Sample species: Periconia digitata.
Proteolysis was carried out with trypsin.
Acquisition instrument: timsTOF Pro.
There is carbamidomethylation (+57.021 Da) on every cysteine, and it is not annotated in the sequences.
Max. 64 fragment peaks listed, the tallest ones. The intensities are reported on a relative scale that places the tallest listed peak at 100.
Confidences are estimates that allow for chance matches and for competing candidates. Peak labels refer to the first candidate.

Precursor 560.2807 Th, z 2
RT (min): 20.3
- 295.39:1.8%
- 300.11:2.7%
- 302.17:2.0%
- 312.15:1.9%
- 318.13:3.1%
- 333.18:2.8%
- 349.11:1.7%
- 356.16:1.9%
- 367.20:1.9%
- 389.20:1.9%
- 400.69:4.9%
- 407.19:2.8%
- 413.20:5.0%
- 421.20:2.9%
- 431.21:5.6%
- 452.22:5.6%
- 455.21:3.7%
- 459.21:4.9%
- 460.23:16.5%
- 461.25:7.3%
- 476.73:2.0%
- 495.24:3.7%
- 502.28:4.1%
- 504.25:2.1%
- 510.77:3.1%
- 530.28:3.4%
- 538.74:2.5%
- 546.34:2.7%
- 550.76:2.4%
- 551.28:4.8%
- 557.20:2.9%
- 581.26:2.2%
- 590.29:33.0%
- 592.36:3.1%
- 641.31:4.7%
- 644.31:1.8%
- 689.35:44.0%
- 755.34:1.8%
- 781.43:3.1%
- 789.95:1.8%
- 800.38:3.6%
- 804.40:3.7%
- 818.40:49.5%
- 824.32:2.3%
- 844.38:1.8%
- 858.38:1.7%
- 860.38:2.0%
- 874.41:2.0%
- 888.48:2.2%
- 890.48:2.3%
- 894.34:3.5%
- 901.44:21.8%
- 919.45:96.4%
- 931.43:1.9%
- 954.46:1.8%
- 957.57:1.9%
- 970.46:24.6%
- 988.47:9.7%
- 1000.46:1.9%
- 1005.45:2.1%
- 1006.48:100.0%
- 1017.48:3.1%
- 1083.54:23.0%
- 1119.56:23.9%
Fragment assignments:
mz,ion
333.18,y2
461.25,y4
590.29,y5
689.35,y6
818.40,y7
919.45,y8
460.23,y8^2+
1006.48,y9
302.17,b3
431.21,b4
530.28,b5
800.38,y7-H2O
400.69,y7-H2O^2+
901.44,y8-H2O
988.47,y9-H2O
495.24,y9-NH3^2+
413.20,b4-H2O
641.31,b6-H2O
502.28,a5
551.28,p-H2O^2+
1119.56,p
459.21,internal TEVE
Top hit: LSTEVEAGWK
Chance of being right: 0.99
Mods: none; Formula: C50H78N12O17; Calculated monoisotopic mass: 1118.5608 Da; Mass error: -12.4 ppm; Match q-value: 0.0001; Species: Periconia digitata; Neutral mass: 1118.547 Da; Stretches of unproven order: A7-G8, W9-K10